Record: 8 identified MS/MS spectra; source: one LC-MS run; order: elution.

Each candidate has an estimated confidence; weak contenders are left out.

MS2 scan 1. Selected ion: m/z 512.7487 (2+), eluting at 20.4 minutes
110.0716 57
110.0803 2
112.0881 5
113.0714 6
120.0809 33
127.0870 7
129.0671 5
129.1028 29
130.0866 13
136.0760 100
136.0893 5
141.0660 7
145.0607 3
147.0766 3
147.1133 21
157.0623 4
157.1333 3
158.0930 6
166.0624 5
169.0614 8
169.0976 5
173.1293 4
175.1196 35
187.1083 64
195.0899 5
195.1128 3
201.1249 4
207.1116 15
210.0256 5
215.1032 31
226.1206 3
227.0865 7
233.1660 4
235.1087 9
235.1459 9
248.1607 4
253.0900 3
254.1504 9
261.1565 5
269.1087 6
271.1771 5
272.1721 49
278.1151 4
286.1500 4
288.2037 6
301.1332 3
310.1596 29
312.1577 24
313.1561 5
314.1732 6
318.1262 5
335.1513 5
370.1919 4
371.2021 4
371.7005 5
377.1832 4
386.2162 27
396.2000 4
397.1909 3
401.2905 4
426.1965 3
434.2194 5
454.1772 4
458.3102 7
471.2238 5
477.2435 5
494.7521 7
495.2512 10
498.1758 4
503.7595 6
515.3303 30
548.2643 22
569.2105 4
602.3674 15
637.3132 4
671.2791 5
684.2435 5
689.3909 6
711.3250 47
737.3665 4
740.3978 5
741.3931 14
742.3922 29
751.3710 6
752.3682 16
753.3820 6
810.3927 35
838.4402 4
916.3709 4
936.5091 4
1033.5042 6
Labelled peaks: 175.1196: y1 +R | 335.1513: y2 +C[Carbamidomethyl] | 434.2194: y3 +V | 548.2643: y4 +N | 711.3250: y5 +Y | 810.3927: y6 +V | 215.1032: b2 +DV | 314.1732: b3 +V | 477.2435: b4 +Y | 158.0930: y1-NH3 | 318.1262: y2-NH3 | 397.1909: y6-NH3^2 | 187.1083: a2 | 377.1832: int. VYN | 112.0881: imm. R-NH3 | 136.0760: imm. Y
Likeliest peptide: DVVYNVC[Carbamidomethyl]R
Match confidence: 99%
Mods: carbamidomethylation on C7
Precursor error: +2.0 ppm
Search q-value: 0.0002

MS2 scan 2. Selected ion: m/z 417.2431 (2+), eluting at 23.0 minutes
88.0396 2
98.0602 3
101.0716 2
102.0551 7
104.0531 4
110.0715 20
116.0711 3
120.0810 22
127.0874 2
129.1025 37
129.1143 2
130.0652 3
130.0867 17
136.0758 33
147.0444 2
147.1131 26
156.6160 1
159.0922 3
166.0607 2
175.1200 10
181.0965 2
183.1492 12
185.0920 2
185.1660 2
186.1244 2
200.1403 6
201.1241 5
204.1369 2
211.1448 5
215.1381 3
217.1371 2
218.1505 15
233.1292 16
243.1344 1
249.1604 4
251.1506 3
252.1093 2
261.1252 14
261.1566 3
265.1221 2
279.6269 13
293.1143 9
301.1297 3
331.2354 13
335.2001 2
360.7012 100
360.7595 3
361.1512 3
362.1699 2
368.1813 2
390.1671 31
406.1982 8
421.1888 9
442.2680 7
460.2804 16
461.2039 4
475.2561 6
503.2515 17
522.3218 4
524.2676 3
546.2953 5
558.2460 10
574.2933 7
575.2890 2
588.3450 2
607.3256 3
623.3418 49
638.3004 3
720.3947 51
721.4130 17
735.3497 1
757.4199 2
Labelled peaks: 147.1131: y1 +K | 218.1505: y2 +A | 331.2354: y3 +I | 460.2804: y4 +E | 623.3418: y5 +Y | 720.3947: y6 +P | 360.7012: y6^2 | 211.1448: b2 +LP | 503.2515: b4 +YE | 129.1025: y1-H2O | 130.0867: y1-NH3 | 200.1403: y2-H2O | 201.1241: y2-NH3 | 442.2680: y4-H2O | 183.1492: a2 | 475.2561: a4 | 215.1381: int. EI-CO | 233.1292: int. PY-CO | 243.1344: int. EI | 261.1252: int. PY | 293.1143: int. YE | 390.1671: int. PYE | 406.1982: int. YEI | 574.2933: int. PYEIA | 102.0551: imm. E | 136.0758: imm. Y
Likeliest peptide: LPYEIAK
Match confidence: 99%
Mods: none
Precursor error: +2.6 ppm
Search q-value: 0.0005

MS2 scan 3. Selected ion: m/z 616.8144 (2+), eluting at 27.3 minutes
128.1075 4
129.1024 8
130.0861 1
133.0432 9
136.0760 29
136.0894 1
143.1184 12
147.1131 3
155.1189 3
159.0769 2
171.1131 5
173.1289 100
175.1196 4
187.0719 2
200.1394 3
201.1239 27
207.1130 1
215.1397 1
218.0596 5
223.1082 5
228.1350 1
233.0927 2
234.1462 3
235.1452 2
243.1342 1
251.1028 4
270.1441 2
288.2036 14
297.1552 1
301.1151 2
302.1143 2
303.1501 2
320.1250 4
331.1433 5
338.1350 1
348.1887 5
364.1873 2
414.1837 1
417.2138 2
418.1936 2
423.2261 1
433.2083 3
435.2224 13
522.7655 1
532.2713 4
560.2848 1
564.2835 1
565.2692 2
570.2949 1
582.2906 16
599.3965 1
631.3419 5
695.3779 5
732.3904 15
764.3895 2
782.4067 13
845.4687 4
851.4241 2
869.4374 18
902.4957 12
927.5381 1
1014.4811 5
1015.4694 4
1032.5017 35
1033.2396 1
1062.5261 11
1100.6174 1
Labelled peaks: 147.1131: y1 +K | 234.1462: y2 +S | 348.1887: y3 +N | 435.2224: y4 +S | 582.2906: y5 +F | 695.3779: y6 +I | 782.4067: y7 +S | 869.4374: y8 +S | 1032.5017: y9 +Y | 201.1239: b2 +TV | 364.1873: b3 +Y | 129.1024: y1-H2O | 130.0861: y1-NH3 | 417.2138: y4-H2O | 418.1936: y4-NH3 | 564.2835: y5-H2O | 565.2692: y5-NH3 | 764.3895: y7-H2O | 851.4241: y8-H2O | 1015.4694: y9-NH3 | 433.2083: b4-H2O | 173.1289: a2 | 223.1082: int. YS-CO | 233.0927: int. YS-H2O | 251.1028: int. YS | 320.1250: int. YSS-H2O | 338.1350: int. YSS | 136.0760: imm. Y
Likeliest peptide: TVYSSIFSNSK
Match confidence: 99%
Mods: none
Precursor error: +4.7 ppm
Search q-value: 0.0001
Probably mixed in: AVC[Carbamidomethyl]GLTVEDIR (2+), giving 171.1131: b2 | 175.1196: y1 | 288.2036: y2 | 331.1433: b3 | 532.2713: y4 | 631.3419: y5 | 732.3904: y6 | 902.4957: y8 | 1062.5261: y9

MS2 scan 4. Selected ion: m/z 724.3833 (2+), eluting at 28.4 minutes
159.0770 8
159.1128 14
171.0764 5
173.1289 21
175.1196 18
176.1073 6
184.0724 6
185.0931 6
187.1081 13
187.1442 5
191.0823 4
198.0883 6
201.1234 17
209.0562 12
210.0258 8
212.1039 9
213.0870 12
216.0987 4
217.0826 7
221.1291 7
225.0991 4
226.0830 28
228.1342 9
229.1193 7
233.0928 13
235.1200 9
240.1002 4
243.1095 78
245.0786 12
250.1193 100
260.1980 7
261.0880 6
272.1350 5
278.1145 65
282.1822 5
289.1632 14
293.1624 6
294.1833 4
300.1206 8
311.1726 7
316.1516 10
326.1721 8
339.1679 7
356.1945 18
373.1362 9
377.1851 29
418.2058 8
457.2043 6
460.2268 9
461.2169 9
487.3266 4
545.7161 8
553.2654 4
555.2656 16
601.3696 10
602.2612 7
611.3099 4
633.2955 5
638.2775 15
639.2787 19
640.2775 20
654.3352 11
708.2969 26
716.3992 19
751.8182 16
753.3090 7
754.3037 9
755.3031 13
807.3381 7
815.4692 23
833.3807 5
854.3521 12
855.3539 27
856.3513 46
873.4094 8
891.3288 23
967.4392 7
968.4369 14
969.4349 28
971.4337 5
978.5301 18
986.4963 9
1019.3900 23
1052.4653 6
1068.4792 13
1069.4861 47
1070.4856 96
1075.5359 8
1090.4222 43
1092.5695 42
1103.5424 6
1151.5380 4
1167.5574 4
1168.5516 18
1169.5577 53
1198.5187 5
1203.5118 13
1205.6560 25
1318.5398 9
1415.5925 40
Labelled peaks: 260.1980: y2 +LK | 487.3266: y4 +NL | 601.3696: y5 +N | 716.3992: y6 +D | 815.4692: y7 +V | 978.5301: y8 +Y | 1092.5695: y9 +N | 1205.6560: y10 +I | 243.1095: b2 +NQ | 356.1945: b3 +I | 633.2955: b5 +NY | 1075.5359: y9-NH3 | 225.0991: b2-H2O | 226.0830: b2-NH3 | 339.1679: b3-NH3
Likeliest peptide: NQINYVDNNLLK
Match confidence: 99%
Mods: none
Precursor error: +3.7 ppm
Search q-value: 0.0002
Probably mixed in: NYVTITDSMMNR (2+), giving 175.1196: y1 | 278.1145: b2 | 289.1632: y2 | 377.1851: b3 | 638.2775: y5 | 753.3090: y6 | 854.3521: y7 | 967.4392: y8 | 1068.4792: y9 | 1167.5574: y10

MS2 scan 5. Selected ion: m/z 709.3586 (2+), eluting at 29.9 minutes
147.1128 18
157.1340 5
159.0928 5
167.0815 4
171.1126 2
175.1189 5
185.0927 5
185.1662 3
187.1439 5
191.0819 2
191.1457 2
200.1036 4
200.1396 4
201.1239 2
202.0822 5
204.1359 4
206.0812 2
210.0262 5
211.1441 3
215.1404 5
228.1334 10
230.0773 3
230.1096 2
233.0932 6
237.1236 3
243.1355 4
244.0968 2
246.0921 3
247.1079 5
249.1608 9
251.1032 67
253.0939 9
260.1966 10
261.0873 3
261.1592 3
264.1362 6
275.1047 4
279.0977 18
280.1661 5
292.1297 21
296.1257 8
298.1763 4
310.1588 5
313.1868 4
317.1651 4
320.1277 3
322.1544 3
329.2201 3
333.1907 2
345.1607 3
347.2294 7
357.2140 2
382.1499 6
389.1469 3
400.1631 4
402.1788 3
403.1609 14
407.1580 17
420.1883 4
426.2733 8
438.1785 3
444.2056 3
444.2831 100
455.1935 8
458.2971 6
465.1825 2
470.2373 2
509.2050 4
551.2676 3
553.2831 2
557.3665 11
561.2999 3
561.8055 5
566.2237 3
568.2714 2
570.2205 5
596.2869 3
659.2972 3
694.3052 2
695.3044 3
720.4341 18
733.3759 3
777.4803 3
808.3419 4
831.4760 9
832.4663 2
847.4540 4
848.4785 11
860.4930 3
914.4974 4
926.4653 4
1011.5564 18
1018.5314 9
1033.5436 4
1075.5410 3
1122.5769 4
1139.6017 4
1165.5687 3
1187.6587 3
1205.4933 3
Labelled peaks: 147.1128: y1 +K | 260.1966: y2 +I | 347.2294: y3 +S | 444.2831: y4 +P | 557.3665: y5 +I | 720.4341: y6 +Y | 848.4785: y7 +Q | 1011.5564: y8 +Y | 1139.6017: y9 +Q | 279.0977: b2 +DY | 407.1580: b3 +Q | 570.2205: b4 +Y | 329.2201: y3-H2O | 426.2733: y4-H2O | 1122.5769: y9-NH3 | 561.2999: y9-H2O^2 | 261.0873: b2-H2O | 389.1469: b3-H2O | 251.1032: a2 | 167.0815: int. PS-H2O | 185.0927: int. PS | 201.1239: int. SI | 211.1441: int. IP | 264.1362: int. YQ-CO | 280.1661: int. IPS-H2O | 292.1297: int. YQ | 298.1763: int. IPS | 420.1883: int. QYQ | 455.1935: int. YQY
Likeliest peptide: DYQYQYIPSIK
Match confidence: 99%
Mods: none
Precursor error: +7.1 ppm
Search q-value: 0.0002

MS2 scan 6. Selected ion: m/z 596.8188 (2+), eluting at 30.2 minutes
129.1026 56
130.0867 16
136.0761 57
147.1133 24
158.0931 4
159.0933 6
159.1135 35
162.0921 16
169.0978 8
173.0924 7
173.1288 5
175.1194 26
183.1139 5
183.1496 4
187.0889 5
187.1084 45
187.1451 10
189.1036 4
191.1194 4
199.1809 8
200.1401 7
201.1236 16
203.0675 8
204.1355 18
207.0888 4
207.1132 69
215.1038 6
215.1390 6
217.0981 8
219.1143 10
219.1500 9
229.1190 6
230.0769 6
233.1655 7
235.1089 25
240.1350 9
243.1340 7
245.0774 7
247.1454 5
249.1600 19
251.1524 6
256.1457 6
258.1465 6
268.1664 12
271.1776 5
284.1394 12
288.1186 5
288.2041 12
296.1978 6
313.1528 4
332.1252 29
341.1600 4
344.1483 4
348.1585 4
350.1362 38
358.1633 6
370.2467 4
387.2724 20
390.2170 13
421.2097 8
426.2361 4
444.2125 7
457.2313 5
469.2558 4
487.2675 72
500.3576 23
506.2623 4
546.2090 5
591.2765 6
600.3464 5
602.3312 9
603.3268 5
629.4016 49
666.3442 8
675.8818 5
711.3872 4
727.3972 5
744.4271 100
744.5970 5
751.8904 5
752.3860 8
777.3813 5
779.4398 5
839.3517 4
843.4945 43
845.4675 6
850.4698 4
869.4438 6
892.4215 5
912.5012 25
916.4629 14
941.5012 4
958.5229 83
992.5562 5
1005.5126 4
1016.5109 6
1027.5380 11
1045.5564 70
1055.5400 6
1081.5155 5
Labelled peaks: 175.1194: y1 +R | 288.2041: y2 +I | 387.2724: y3 +V | 500.3576: y4 +I | 629.4016: y5 +E | 744.4271: y6 +D | 843.4945: y7 +V | 958.5229: y8 +D | 1045.5564: y9 +S | 235.1089: b2 +FS | 350.1362: b3 +D | 158.0931: y1-NH3 | 271.1776: y2-NH3 | 370.2467: y3-NH3 | 727.3972: y6-NH3 | 941.5012: y8-NH3 | 1027.5380: y9-H2O | 217.0981: b2-H2O | 332.1252: b3-H2O | 207.1132: a2 | 187.1084: int. DV-CO | 203.0675: int. SD | 215.1038: int. DV | 215.1390: int. EI-CO | 243.1340: int. EI | 245.0774: int. DE | 344.1483: int. VDE | 358.1633: int. DEI | 457.2313: int. VDEI
Likeliest peptide: FSDVDEIVIR
Match confidence: 99%
Mods: none
Precursor error: +8.0 ppm
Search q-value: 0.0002

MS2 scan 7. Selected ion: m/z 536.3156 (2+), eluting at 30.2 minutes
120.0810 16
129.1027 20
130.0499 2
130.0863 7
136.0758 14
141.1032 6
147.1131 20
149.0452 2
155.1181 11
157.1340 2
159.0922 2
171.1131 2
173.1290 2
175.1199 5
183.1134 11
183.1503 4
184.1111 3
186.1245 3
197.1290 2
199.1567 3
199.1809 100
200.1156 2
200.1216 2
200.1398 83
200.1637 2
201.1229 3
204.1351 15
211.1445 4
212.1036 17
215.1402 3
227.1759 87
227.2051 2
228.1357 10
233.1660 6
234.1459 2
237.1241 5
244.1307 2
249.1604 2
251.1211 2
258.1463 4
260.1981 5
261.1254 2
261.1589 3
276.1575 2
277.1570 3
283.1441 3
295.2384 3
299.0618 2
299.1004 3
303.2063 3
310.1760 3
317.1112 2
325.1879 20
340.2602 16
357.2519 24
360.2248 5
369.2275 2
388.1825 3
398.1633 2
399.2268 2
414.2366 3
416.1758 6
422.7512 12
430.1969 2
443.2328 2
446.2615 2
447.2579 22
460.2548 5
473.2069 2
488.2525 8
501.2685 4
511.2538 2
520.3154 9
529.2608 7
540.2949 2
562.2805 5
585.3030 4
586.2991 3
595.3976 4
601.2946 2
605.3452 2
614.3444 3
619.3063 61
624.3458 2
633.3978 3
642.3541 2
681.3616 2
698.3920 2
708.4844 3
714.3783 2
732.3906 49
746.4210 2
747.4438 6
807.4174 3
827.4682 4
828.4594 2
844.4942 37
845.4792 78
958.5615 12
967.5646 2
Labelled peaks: 147.1131: y1 +K | 260.1981: y2 +I | 357.2519: y3 +P | 520.3154: y4 +Y | 633.3978: y5 +I | 747.4438: y6 +N | 844.4942: y7 +P | 422.7512: y7^2 | 228.1357: b2 +NI | 325.1879: b3 +P | 129.1027: y1-H2O | 130.0863: y1-NH3 | 827.4682: y7-NH3 | 414.2366: y7-NH3^2 | 200.1398: a2 | 488.2525: int. PNIY | 585.3030: int. PNIYP | 698.3920: int. PNIYPI | 136.0758: imm. Y
Likeliest peptide: NIPNIYPIK
Match confidence: 99%
Mods: none
Precursor error: +3.9 ppm
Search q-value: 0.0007

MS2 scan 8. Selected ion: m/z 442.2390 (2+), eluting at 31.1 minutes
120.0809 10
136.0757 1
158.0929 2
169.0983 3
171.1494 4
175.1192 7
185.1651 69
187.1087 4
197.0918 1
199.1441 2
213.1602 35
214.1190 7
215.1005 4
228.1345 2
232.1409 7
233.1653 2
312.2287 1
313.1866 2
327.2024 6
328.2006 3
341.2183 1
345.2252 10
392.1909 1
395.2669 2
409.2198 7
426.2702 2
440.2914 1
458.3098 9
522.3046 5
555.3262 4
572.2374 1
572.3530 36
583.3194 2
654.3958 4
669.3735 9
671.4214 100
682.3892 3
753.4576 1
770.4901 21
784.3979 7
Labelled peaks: 175.1192: y1 +R | 409.2198: y3 +FS | 522.3046: y4 +I | 669.3735: y5 +F | 784.3979: y6 +D | 215.1005: b2 +VD | 158.0929: y1-NH3 | 392.1909: y3-NH3 | 197.0918: b2-H2O | 187.1087: a2 | 120.0809: imm. F
Likeliest peptide: VDFIFSR
Match confidence: 90%
Mods: none
Precursor error: +4.0 ppm
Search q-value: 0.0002
Probably mixed in: IVVNLLGR (2+), giving 213.1602: b2 | 232.1409: y2 | 312.2287: b3 | 345.2252: y3 | 426.2702: b4 | 458.3098: y4 | 572.3530: y5 | 671.4214: y6 | 770.4901: y7

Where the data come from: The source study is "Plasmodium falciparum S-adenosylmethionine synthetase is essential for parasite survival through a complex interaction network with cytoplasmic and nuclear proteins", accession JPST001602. The study characterises S-adenosylmethionine synthetase (PfSAMS) of Plasmodium falciparum with a conditional knockdown and proximity-dependent biotin identification (BioID). Parasite lines expressing PfSAMS fused to GFP-BirA were biotin-labelled, and biotinylated proteins from schizonts or gametocytes were enriched on streptavidin and compared with controls to define the PfSAMS interaction network. Recorded for this sample: organism: Plasmodium falciparum; strain: NF54; extract: streptavidin pull-down of biotinylated proteins; method: nanoLC-MS/MS Orbitrap Exploris 480 DDA positive mode. Peptides were produced with trypsin as the protease. Method used for fragmentation: HCD.